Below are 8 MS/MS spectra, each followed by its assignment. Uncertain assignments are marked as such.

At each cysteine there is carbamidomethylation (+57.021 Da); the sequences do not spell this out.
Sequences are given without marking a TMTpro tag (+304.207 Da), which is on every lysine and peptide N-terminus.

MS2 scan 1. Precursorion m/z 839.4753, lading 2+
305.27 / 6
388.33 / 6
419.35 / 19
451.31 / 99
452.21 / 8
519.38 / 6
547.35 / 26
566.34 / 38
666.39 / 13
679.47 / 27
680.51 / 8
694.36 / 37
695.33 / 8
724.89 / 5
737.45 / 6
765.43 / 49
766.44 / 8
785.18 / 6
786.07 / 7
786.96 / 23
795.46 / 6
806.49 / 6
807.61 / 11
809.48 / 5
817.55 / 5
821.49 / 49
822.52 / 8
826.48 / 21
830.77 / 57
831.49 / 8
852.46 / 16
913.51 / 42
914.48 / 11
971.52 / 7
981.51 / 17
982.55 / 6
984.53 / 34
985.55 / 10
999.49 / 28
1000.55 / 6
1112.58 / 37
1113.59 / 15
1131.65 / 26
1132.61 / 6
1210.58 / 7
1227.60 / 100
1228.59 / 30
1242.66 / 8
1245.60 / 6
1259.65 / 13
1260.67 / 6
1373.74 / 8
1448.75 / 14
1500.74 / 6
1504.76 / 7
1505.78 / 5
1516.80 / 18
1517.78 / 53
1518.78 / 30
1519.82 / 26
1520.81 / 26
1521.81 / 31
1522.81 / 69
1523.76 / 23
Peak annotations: {"y1 +K": 451.31, "y4 +SIN": 765.43, "b5": 913.51, "b8 +SIN": 1227.60, "y2-H2O": 547.35, "b8-NH3": 1210.58, "prec-H2O(2+)": 830.77, "b5 13C": 914.48, "b8 13C": 1228.59}
First choice: FEGQFSINK
Conf.: 0.80
Precursor neutral mass: 1676.936 Da

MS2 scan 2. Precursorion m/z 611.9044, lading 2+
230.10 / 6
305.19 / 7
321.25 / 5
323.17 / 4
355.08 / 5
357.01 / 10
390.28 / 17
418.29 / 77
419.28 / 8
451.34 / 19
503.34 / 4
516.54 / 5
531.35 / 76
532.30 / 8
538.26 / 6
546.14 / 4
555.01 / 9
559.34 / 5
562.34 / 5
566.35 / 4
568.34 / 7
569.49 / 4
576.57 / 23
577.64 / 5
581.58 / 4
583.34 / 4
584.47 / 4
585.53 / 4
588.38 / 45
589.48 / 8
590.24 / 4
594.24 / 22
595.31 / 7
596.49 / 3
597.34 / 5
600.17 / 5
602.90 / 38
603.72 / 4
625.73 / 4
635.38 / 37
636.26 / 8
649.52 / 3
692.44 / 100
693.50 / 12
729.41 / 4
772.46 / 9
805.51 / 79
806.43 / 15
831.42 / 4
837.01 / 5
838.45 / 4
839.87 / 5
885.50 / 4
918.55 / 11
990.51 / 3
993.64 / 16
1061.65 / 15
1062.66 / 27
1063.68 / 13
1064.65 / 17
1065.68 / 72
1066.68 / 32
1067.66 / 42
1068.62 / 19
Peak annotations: no ion series assigned
First choice: no peptide assigned
Precursor neutral mass: 1221.794 Da

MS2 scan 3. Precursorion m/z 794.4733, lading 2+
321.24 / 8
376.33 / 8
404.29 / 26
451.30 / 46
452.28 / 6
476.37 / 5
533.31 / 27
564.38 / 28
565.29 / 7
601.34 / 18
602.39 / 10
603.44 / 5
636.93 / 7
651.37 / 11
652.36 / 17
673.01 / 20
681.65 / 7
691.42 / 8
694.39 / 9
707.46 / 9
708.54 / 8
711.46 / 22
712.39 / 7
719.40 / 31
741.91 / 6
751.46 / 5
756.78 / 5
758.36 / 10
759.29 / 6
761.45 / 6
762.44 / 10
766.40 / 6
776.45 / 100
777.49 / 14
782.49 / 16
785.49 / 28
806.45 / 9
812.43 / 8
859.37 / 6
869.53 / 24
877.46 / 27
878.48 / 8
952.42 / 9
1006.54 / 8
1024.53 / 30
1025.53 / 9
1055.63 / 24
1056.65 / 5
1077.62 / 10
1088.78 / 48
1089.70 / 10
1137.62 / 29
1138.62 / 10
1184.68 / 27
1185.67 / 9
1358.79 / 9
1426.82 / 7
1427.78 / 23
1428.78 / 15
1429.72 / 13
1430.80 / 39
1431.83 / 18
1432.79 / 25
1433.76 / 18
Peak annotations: no ion series assigned
First choice: not identified
Precursor neutral mass: 1586.932 Da

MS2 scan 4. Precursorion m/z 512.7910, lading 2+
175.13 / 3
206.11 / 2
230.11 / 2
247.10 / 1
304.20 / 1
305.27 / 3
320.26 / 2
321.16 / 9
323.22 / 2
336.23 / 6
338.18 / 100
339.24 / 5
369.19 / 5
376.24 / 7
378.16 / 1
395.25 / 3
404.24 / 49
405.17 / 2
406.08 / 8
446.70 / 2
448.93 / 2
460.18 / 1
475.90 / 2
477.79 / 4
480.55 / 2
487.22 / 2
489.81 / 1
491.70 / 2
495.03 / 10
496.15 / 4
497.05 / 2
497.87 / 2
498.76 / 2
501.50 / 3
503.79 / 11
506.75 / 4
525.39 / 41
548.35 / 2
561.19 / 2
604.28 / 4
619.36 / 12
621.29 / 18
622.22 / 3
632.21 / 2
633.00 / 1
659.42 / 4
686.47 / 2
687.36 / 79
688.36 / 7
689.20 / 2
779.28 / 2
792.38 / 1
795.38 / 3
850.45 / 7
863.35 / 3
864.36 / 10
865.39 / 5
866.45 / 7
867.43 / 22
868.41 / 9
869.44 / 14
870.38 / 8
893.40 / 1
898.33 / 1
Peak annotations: no ion series assigned
First choice: no reliable match
Precursor neutral mass: 1023.567 Da

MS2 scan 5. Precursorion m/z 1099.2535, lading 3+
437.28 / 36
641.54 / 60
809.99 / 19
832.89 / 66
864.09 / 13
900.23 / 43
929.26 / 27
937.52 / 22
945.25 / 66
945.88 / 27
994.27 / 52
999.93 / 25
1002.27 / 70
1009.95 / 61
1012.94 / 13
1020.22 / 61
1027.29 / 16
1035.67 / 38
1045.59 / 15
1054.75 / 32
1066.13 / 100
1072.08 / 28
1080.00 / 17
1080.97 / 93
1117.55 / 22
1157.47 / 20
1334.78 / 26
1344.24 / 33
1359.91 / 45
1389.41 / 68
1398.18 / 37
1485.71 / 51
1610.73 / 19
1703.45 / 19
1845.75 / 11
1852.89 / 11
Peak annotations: no ion series assigned
First choice: unassigned
Precursor neutral mass: 3294.739 Da

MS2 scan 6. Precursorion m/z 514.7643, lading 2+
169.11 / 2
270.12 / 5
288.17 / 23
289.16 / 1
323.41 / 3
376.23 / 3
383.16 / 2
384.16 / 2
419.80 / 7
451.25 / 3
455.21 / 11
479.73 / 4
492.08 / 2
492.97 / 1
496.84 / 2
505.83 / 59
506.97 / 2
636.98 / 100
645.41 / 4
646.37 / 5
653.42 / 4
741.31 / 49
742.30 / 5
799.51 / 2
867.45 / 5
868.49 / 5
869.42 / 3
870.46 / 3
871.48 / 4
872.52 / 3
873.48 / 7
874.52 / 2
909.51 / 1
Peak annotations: no ion series assigned
First choice: unknown
Precursor neutral mass: 1027.514 Da

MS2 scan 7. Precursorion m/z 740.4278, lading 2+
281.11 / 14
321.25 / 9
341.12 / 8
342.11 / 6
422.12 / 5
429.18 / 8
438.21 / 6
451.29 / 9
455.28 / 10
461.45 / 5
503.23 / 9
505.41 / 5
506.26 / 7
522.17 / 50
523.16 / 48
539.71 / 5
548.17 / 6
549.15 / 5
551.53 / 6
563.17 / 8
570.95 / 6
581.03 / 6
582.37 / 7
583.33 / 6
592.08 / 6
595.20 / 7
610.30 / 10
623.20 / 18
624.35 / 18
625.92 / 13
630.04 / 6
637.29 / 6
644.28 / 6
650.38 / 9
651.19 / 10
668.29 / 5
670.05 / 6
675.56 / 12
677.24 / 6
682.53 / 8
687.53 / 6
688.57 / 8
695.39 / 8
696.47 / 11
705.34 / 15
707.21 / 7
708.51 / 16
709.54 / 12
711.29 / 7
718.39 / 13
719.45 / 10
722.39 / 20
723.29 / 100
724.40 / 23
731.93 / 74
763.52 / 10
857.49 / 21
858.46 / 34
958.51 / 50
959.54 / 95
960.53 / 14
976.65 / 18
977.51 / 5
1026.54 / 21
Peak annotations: no ion series assigned
First choice: none found
Precursor neutral mass: 1478.841 Da

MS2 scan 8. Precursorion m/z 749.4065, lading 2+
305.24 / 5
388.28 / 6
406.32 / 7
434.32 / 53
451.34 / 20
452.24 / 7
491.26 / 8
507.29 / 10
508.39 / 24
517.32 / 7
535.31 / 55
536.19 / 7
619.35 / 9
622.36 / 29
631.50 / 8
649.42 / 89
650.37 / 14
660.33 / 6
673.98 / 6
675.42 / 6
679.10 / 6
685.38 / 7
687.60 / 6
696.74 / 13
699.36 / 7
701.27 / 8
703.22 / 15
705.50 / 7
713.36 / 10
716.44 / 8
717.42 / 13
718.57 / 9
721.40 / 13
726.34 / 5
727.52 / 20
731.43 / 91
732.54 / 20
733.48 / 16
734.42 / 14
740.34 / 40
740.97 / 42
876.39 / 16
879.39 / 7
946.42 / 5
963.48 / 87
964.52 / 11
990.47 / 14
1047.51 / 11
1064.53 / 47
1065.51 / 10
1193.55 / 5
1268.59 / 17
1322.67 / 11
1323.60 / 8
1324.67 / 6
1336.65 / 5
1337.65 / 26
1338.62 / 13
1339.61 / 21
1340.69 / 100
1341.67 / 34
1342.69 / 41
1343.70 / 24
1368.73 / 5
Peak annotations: {"y1 +K": 451.34, "y2 +G": 508.39, "y3 +N": 622.36, "y6 +PDE": 963.48, "y7 +T": 1064.53, "b1 +E": 434.32, "b2 +T": 535.31, "b5 +PDE": 876.39, "b6 +N": 990.47, "b7 +G": 1047.51, "y2-NH3": 491.26, "y6-NH3": 946.42, "b2-H2O": 517.32, "a1": 406.32, "a2": 507.29, "prec-H2O(2+)": 740.34, "y1 13C": 452.24, "b2 13C": 536.19, "y6 13C": 964.52, "y7 13C": 1065.51}
First choice: ETPDENGK
Conf.: 0.75
Precursor neutral mass: 1496.798 Da

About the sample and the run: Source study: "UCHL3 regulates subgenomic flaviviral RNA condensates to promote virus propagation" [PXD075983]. The specimen is from Homo sapiens. The study asks which host proteins associate with Zika virus subgenomic flaviviral RNA (sfRNA) during infection. HEK293 cells expressing a BoxB-tagged sfRNA or a control RNA motif together with the BASU biotin ligase were infected with Zika virus or mock-infected, and biotinylated proteins were captured on streptavidin and quantified by isobaric-labelled LC-MS/MS. Conditions of this sample: strain: HEK293; material: streptavidin pulldown of cell lysate; extract: biotinylated proteins (BASU proximity labelling, streptavidin enrichment); mixed conditions: ZIKV sfRNA-BoxB or control RNA motif, Zika virus or mock infection. Digestion enzyme: trypsin. These are CID spectra acquired on Q Exactive HF. Fragments were measured at unit resolution, so match them within 0.5 m/z.